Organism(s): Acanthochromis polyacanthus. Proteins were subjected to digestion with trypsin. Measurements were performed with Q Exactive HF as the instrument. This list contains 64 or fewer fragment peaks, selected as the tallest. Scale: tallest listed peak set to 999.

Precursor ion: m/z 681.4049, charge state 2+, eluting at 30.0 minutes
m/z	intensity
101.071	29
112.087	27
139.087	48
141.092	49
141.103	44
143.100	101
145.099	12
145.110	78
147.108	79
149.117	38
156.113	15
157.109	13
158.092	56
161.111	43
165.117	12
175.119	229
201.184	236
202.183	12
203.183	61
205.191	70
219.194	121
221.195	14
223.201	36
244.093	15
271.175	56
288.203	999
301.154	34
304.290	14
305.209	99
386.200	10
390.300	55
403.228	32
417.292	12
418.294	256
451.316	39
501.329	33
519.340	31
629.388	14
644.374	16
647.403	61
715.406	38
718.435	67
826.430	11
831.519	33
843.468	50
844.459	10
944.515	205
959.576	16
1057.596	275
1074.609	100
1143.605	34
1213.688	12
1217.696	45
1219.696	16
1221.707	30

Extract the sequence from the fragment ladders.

Converting the precursor at m/z 681.4049 (2+) to neutral mass gives 1360.795 Da.

Stepping through the y ions from the C-terminus, beginning from water plus a proton (19.018):
y1 175.119: +156.101 = R
y2 288.203: +113.084 = L/I
y3 403.228: +115.025 = D
y5 644.374: +241.146 = maybe L/I + Q; order not shown
y6 715.406: +71.032 = A
y7 843.468: +128.062 = Q
y8 944.515: +101.047 = T
Going from the last y ion to the whole peptide (MH+): 417.29 = L/I with the terminal +304.21

b ladder, read from the N-terminal end, beginning with a proton (1.007):
b1 418.294: +417.287 = L/I with the terminal +304.21
b2 519.340: +101.046 = T
b3 647.403: +128.063 = Q
b4 718.435: +71.032 = A
b5 831.519: +113.084 = L/I
b6 959.576: +128.057 = Q
b7 1074.609: +115.033 = D
Last b ion to whole peptide (MH+, less water): 269.18 = maybe L/I + R; order not shown

Matched to (+304.21)-LTQALQDLR, 1360.798 Da calc. The mass differences alone cannot distinguish L from I.

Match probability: 99%
Peak labels: y1+ at 175.119 | y2+ at 288.203 | y3+ at 403.228 | y5+ at 644.374 | y6+ at 715.406 | y7+ at 843.468 | y8+ at 944.515 | b1+ at 418.294 | b2+ at 519.340 | b3+ at 647.403 | b4+ at 718.435 | b5+ at 831.519 | b6+ at 959.576 | b7+ at 1074.609 | y1-H2O+ at 157.109 | y1-NH3+ at 158.092 | y2-NH3+ at 271.175 | y3-NH3+ at 386.200 | y7-NH3+ at 826.430 | b2-H2O+ at 501.329 | b3-H2O+ at 629.388 | b7-NH3+ at 1057.596 | a1+ at 390.300 | int QD at 244.093 | Q immonium at 101.071 | R-NH3 immonium at 112.087 | cleaved tag at 305.209